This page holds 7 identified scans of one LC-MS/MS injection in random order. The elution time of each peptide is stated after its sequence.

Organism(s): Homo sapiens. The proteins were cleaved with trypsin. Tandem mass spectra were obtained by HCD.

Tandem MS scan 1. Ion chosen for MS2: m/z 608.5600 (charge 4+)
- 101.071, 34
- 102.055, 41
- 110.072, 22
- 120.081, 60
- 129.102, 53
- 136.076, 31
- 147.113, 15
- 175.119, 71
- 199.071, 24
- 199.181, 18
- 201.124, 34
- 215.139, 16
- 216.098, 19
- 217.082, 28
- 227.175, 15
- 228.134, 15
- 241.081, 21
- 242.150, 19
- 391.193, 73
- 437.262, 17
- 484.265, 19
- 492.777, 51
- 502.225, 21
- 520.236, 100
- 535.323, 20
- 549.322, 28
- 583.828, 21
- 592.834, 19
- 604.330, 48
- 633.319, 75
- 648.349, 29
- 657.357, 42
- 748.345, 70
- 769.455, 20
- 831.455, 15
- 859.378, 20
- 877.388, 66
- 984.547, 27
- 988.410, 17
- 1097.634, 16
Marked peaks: imm Q at 101.071, imm E at 102.055, y1 at 175.119, internal ES-H2O at 199.071, internal IS at 201.124, internal SQ at 216.098, internal ES at 217.082, internal QI at 242.150, y3 at 391.193, b8-NH3^2+ at 484.265, b8^2+ at 492.777, y4-H2O at 502.225, y4 at 520.236, b9^2+ at 549.322, b10-H2O^2+ at 583.828, b10^2+ at 592.834, y5 at 633.319, b11-H2O^2+ at 648.349, b11^2+ at 657.357, y6 at 748.345, b6 at 769.455, y7-H2O at 859.378, y7 at 877.388, b8 at 984.547, b9 at 1097.634
Peptide: KIRELESQISELQEDLESER - 90%
RT: 148.8 min

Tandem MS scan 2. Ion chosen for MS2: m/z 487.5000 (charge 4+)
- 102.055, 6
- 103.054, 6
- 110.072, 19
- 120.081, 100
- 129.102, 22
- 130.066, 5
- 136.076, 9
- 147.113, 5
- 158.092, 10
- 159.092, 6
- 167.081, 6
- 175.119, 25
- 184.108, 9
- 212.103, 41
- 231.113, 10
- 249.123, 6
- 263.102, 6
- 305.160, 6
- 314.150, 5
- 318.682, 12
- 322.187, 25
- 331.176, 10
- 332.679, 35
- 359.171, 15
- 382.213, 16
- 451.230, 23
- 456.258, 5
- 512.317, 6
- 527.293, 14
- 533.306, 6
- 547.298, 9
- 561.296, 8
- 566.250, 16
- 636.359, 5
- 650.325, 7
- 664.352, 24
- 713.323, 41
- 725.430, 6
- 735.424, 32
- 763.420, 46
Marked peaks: imm E at 102.055, imm H at 110.072, b2-NH3^2+ at 120.081, y1-NH3 at 158.092, y1 at 175.119, internal PN-CO at 184.108, internal PN at 212.103, internal FD at 263.102, y2-NH3 at 305.160, y2 at 322.187, b6^2+ at 332.679, internal PNF at 359.171, b7^2+ at 382.213, y3 at 451.230, b4 at 456.258, b5 at 527.293, b10^2+ at 561.296, a6 at 636.359, b6 at 664.352, y5 at 713.323, a7 at 735.424, b7 at 763.420
Peptide: RVAEAHVPNFIFDEFR - 90%
RT: 139.6 min

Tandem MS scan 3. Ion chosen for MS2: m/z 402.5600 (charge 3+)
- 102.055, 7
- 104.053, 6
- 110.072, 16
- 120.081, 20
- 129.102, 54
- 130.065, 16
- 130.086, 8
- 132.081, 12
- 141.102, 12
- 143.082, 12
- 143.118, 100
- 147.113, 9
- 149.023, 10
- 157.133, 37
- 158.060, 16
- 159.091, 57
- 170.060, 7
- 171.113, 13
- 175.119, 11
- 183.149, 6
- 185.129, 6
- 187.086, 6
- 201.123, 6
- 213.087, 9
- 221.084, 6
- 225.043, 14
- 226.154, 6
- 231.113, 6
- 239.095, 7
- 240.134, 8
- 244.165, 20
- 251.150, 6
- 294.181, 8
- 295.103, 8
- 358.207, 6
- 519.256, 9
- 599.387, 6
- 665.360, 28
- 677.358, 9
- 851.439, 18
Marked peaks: imm E at 102.055, imm F at 120.081, y1-H2O at 129.102, y1-NH3 at 130.086, a2 at 143.118, y1 at 147.113, internal IA-CO at 157.133, imm W at 159.091, b2 at 171.113, internal IA at 185.129, y2 at 294.181, y6 at 665.360, y7 at 851.439
Peptide: GIALWGGEKFK - 99%
RT: 84.9 min

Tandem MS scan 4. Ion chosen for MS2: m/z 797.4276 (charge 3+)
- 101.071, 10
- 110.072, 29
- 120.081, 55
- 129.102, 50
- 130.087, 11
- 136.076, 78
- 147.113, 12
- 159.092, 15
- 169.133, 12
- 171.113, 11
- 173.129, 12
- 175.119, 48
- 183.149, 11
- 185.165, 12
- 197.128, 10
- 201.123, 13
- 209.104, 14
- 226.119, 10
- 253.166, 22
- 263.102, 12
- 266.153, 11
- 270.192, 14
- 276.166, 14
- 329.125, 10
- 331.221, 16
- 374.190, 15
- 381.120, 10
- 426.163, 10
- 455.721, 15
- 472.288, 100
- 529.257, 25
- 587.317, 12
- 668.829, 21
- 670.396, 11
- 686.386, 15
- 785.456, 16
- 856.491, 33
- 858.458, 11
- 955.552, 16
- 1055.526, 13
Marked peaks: imm F at 120.081, imm Y at 136.076, internal PV-CO at 169.133, internal VA at 171.113, internal VT-CO at 173.129, y1 at 175.119, internal PV at 197.128, internal VT at 201.123, b2-NH3 at 253.166, internal FD at 263.102, b2 at 270.192, y2 at 276.166, internal YFD at 426.163, y4 at 472.288, y5 at 587.317, b11^2+ at 668.829, y6 at 686.386, y7 at 785.456, y8 at 856.491, y9 at 955.552
Peptide: LRPKEGETYFDVVAVVDPVTR - 99%
RT: 144.9 min

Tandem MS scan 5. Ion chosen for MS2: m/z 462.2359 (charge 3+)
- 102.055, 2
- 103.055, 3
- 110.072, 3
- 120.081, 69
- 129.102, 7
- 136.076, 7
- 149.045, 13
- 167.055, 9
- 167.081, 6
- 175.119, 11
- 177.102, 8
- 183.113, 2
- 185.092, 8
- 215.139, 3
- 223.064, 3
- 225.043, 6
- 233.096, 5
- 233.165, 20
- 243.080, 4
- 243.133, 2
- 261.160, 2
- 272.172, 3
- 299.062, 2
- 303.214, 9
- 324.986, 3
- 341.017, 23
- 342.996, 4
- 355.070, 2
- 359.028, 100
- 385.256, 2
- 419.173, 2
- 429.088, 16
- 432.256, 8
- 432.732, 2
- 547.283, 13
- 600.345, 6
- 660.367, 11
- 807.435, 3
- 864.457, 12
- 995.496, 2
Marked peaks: imm E at 102.055, imm F at 120.081, y1 at 175.119, a2 at 233.165, b2 at 261.160, y2 at 303.214, y3 at 432.256, y7^2+ at 432.732, y4 at 547.283, y5 at 660.367, y6 at 807.435, y7 at 864.457, y8 at 995.496
Peptide: FIEMGFIDEKR - 99%
RT: 104.2 min

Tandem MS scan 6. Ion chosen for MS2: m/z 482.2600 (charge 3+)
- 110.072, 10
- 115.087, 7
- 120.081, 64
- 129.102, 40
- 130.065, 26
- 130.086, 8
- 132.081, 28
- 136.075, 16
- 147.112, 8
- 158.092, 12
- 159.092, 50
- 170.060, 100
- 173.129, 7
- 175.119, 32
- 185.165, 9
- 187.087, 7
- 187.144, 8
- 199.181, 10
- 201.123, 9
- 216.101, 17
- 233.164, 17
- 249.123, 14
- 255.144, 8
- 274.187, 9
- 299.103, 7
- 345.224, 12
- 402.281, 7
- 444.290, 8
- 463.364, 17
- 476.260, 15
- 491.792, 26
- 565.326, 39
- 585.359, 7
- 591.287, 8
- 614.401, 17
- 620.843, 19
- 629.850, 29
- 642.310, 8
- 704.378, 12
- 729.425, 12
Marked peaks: imm F at 120.081, y1-NH3 at 158.092, imm W at 159.092, y1 at 175.119, y3 at 345.224, y4 at 444.290, p-H2O^3+ at 476.260, y9^2+ at 491.792, y10^2+ at 565.326, y6 at 614.401, y11-H2O^2+ at 620.843, y11^2+ at 629.850, y7 at 729.425
Peptide: WEFPRDGLVLGR - 99%
RT: 143.9 min

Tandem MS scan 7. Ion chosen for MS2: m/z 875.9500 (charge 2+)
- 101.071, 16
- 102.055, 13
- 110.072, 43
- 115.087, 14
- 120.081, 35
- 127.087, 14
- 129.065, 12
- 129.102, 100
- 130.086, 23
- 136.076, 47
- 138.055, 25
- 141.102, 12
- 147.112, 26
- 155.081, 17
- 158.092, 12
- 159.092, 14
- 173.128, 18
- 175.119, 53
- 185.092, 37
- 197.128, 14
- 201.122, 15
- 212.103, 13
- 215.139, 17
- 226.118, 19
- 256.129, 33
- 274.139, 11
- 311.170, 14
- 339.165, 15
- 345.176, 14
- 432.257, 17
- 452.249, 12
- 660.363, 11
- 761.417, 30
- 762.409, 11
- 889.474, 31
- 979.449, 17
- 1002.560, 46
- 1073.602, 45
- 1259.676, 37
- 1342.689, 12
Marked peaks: imm Q at 101.071, imm E at 102.055, y1-NH3 at 158.092, imm W at 159.092, internal TV-CO at 173.128, y1 at 175.119, b2-H2O at 185.092, internal TV at 201.122, b3-H2O at 256.129, b3 at 274.139, b4 at 345.176, y3 at 432.257, y5 at 660.363, y6 at 761.417, y7 at 889.474, y8 at 1002.560, y9 at 1073.602, y10 at 1259.676
Peptide: TTAAM(ox)WALQTVEKER - 90%
RT: 116.0 min